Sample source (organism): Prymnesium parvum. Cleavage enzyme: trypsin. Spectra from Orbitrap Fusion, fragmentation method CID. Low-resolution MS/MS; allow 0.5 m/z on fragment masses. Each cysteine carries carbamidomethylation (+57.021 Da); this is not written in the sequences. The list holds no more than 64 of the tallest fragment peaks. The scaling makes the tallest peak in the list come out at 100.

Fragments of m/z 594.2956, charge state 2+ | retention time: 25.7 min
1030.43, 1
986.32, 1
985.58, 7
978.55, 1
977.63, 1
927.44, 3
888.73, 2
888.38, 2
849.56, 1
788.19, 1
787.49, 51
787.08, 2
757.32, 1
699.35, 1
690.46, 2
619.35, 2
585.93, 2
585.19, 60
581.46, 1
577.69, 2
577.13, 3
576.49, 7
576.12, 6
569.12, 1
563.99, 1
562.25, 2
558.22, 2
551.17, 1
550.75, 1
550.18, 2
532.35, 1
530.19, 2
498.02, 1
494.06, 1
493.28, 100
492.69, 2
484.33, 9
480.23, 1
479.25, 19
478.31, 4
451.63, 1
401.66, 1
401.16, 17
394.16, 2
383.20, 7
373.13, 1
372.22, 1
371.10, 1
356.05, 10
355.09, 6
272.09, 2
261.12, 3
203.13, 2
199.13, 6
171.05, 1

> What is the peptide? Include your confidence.
  SDPTPASTAVGGK | almost certain

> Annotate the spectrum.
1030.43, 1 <n/a>
986.32, 1 <n/a>
985.58, 7 <y11>
978.55, 1 <n/a>
977.63, 1 <n/a>
927.44, 3 <b10>
888.73, 2 <n/a>
888.38, 2 <n/a>
849.56, 1 <n/a>
788.19, 1 <n/a>
787.49, 51 <y9>
787.08, 2 <n/a>
757.32, 1 <n/a>
699.35, 1 <n/a>
690.46, 2 <n/a>
619.35, 2 <y7>
585.93, 2 <n/a>
585.19, 60 <prec-H2O++>
581.46, 1 <n/a>
577.69, 2 <n/a>
577.13, 3 <n/a>
576.49, 7 <n/a>
576.12, 6 <n/a>
569.12, 1 <n/a>
563.99, 1 <n/a>
562.25, 2 <n/a>
558.22, 2 <n/a>
551.17, 1 <n/a>
550.75, 1 <n/a>
550.18, 2 <n/a>
532.35, 1 <n/a>
530.19, 2 <n/a>
498.02, 1 <n/a>
494.06, 1 <n/a>
493.28, 100 <y11++>
492.69, 2 <n/a>
484.33, 9 <y11-H2O++>
480.23, 1 <n/a>
479.25, 19 <n/a>
478.31, 4 <n/a>
451.63, 1 <n/a>
401.66, 1 <n/a>
401.16, 17 <b4>
394.16, 2 <y9++>
383.20, 7 <b4-H2O>
373.13, 1 <n/a>
372.22, 1 <n/a>
371.10, 1 <n/a>
356.05, 10 <n/a>
355.09, 6 <n/a>
272.09, 2 <n/a>
261.12, 3 <y3>
203.13, 2 <b2>
199.13, 6 <n/a>
171.05, 1 <n/a>